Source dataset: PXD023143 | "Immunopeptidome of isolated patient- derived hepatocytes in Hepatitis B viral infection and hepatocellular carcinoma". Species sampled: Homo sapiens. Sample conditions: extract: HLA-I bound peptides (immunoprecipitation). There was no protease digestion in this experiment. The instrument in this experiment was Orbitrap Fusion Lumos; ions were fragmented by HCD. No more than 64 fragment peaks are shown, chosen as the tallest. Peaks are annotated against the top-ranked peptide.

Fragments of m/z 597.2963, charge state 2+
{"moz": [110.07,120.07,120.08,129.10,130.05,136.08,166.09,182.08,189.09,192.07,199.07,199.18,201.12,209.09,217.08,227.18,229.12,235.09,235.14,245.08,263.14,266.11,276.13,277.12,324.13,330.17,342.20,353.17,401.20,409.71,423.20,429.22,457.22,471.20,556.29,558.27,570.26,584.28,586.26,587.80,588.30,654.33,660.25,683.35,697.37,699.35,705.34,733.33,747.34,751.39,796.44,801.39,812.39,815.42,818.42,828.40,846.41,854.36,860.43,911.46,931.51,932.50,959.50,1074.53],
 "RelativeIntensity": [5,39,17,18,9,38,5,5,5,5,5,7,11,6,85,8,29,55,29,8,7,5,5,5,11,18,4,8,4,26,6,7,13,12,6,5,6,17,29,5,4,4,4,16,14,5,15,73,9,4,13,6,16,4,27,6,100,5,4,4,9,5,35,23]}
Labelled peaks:
  120.07 y1
  235.09 y2
  263.14 b2
  457.22 b4
  586.26 b5
  733.33 b6
  846.41 b7
  959.50 b8
  1074.53 b9
  217.08 y2-H2O
  330.17 y3-H2O
  828.40 b7-H2O
  235.14 a2
  429.22 a4
  558.27 a5
  705.34 a6
  818.42 a7
  199.18 int. IL-CO
  201.12 int. LD-CO
  227.18 int. IL
  229.12 int. LD
  277.12 int. EF
  324.13 int. GHE
  342.20 int. ILD
  423.20 int. VGHE
  471.20 int. GHEF
  110.07 Imm-H
  120.08 Imm-F
  136.08 Imm-Y
Proposed peptide: YVGHEFILDT
Confidence in the match: 99%
Modifications: none
Molecular formula: C56H80N12O17
Explained intensity: 72%
Backbone bonds with an ion: 7 of 9
Protein match: Glycine dehydrogenase (decarboxylating), mitochondrial (GLDC, P23378)
Protein positions: 858-867
Stretches of unproven order: Y1-V2, G3-H4